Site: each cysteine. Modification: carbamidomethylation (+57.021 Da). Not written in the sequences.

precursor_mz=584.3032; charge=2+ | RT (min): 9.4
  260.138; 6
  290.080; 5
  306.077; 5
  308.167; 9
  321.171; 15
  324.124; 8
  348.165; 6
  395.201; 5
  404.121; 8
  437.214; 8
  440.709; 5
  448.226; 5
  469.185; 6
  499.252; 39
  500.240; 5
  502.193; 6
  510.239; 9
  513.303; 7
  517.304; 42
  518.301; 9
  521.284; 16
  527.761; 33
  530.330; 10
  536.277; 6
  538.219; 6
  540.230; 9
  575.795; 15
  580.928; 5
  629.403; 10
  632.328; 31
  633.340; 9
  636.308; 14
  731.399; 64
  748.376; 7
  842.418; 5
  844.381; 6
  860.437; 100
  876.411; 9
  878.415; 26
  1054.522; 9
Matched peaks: 517.304 (y5); 632.328 (y6 +D); 731.399 (y7 +V); 860.437 (y8 +E); 499.252 (y9²⁺ +H); 1054.522 (y10 +G); 527.761 (y10²⁺); 308.167 (b3 +IGH); 437.214 (b4 +E); 536.277 (b5 +V); 876.411 (b9-H2O); 575.795 (precursor-NH3²⁺)
Suggested sequence: IGHEVDGSVVR
Estimated probability: 99%
Alternative assignments: n/a
PTMs: none; Precursor neutral mass: 1166.592 Da

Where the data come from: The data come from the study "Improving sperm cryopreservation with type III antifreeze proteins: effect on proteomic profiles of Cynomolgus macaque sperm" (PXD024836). Experimental condition: organism: Macaca fascicularis; material: sperm. The sample was digested using trypsin. Note that the instrument was timsTOF Pro.